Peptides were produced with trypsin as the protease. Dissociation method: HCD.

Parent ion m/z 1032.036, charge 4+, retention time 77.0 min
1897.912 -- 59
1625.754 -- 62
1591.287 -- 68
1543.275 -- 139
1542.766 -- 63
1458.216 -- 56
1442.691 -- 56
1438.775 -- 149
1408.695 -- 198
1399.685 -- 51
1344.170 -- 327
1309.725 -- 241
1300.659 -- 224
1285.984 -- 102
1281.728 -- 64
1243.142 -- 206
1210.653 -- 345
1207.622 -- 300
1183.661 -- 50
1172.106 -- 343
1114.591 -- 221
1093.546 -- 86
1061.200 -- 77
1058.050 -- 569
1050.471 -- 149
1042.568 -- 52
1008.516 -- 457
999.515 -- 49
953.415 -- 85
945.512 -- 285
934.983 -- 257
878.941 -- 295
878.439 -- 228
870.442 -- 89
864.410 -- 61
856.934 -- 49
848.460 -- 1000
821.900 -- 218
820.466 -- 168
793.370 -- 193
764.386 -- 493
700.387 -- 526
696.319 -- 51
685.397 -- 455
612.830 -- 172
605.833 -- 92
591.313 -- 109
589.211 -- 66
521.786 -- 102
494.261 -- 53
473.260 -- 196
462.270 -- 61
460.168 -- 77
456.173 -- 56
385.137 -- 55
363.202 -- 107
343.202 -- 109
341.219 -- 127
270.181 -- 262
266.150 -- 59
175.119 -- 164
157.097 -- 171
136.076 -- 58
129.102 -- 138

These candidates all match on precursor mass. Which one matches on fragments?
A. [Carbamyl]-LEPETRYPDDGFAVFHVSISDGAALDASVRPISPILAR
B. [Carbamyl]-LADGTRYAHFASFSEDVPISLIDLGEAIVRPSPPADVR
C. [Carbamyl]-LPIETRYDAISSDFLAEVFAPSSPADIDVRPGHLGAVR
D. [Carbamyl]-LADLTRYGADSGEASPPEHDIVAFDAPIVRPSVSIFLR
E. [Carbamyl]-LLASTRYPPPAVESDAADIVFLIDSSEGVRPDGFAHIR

E, sequence [Carbamyl]-LLASTRYPPPAVESDAADIVFLIDSSEGVRPDGFAHIR. Totals of matched b and y ions: 2 for A, 2 for B, 3 for C, 2 for D and 33 for E.

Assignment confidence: firm, 99%
Peak labels: 129.102: a1; 136.076: immonium Y; 157.097: b1; 175.119: y1; 266.150: internal-PPA; 270.181: b2; 341.219: b3; 343.202: b6^2; 363.202: internal-PPPA; 462.270: internal-PPPAV; 473.260: b8^2; 494.261: internal-PPAVE; 521.786: b9^2; 591.313: internal-PPPAVE; 605.833: b11^2; 612.830: y11^2; 685.397: b6; 700.387: y6; 764.386: y14^2; 820.466: a7; 821.900: y15^2; 848.460: b7; 878.439: y16^2; 878.941: y16^2 iso1; 934.983: y17^2; 945.512: b8; 999.515: y18-H2O^2; 1008.516: y18^2; 1042.568: b9; 1058.050: y19^2; 1114.591: y20^2; 1172.106: y21^2; 1207.622: y22^2; 1210.653: b11; 1243.142: y23^2; 1281.728: a12; 1285.984: y36^3; 1300.659: y24^2; 1309.725: b12; 1344.170: y25^2; 1399.685: y26-H2O^2; 1408.695: y26^2; 1438.775: b13; 1458.216: y27^2; 1625.754: y15-NH3; 1897.912: b18